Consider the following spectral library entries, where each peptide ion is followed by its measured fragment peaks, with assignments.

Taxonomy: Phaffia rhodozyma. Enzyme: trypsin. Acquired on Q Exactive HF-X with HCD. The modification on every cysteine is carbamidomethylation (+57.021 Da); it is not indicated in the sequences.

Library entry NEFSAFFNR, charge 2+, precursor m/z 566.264
110.072 (0.04); 120.081 (0.53) F immonium; 129.102 (0.07); 130.065 (0.04); 136.076 (0.15); 140.144 (0.04); 144.081 (0.03); 147.113 (0.06); 157.061 (0.08); 159.092 (0.05)
171.076 (0.08); 173.128 (0.05); 175.119 (0.17) y1; 181.061 (0.09); 184.073 (0.43); 185.056 (0.10); 187.144 (0.21); 198.087 (0.06); 199.071 (0.21); 201.123 (0.09)
207.113 (0.05) FS-CO internal; 215.139 (0.08); 216.098 (0.60) a2; 219.113 (0.03) AF internal; 219.149 (0.15); 226.082 (0.29) b2-H2O; 227.066 (0.04) b2-NH3; 235.107 (0.05) FS internal; 244.093 (0.58) b2; 247.144 (0.11)
249.123 (0.04); 249.160 (0.08); 272.135 (0.08) y2-NH3; 277.155 (0.04); 289.162 (0.09) y2; 306.144 (0.04) FSA internal; 318.181 (0.05); 322.186 (0.04); 332.124 (0.06); 346.140 (0.06)
356.124 (0.04); 373.150 (0.04) b3-H2O; 374.134 (0.09) b3-NH3; 391.160 (0.21) b3; 419.204 (0.05) y3-NH3; 436.230 (0.22) y3; 514.232 (0.03); 514.298 (0.03); 548.298 (0.12); 583.299 (0.39) y4
626.785 (0.04); 654.335 (0.36) y5; 701.325 (0.11); 705.369 (0.04); 741.367 (0.90) y6; 769.363 (0.04); 814.410 (0.07); 852.435 (0.06); 870.424 (0.05) y7-H2O; 871.411 (0.04) y7-NH3
885.445 (0.18); 888.435 (1.00) y7; 916.438 (0.05); 1027.462 (0.16)
Conf.: almost certain, 99%

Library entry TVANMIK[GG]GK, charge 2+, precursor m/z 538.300
110.072 (0.04); 120.081 (0.02); 129.102 (0.10) y1-H2O; 130.086 (0.01) y1-NH3; 136.075 (0.05); 147.113 (0.03) y1; 149.045 (0.08); 151.041 (0.02); 156.077 (0.01); 159.113 (0.03)
167.055 (0.34); 168.054 (0.05); 169.052 (0.08); 171.076 (0.01); 171.113 (0.02); 173.128 (0.41) a2; 175.119 (0.04); 186.088 (0.03); 187.107 (0.02) y2-NH3; 201.123 (0.15) b2
204.134 (0.02) y2; 218.246 (0.02); 219.149 (0.02); 221.084 (0.01); 223.064 (0.07); 225.060 (0.03); 239.095 (0.09); 240.095 (0.03); 241.091 (0.06); 246.108 (0.02)
247.144 (0.01); 272.159 (0.02) b3; 281.051 (0.07); 283.047 (0.07); 299.061 (0.91); 299.077 (0.02); 301.058 (1.00); 317.127 (0.04); 343.016 (0.01); 344.976 (0.04)
346.973 (0.10); 359.028 (0.08); 361.025 (0.18); 401.214 (0.05); 415.036 (0.08); 416.036 (0.09); 417.034 (0.56); 435.044 (0.03); 446.271 (0.10) y3; 487.271 (0.01)
505.105 (0.13); 529.686 (0.02); 559.356 (0.05) y4; 652.315 (0.02); 672.349 (0.02); 690.396 (0.04) y5; 706.299 (0.03); 767.342 (0.01); 777.335 (0.02); 804.438 (0.05) y6
838.376 (0.02); 875.476 (0.17) y7; 890.423 (0.02); 909.418 (0.03)
Conf.: almost certain, 99%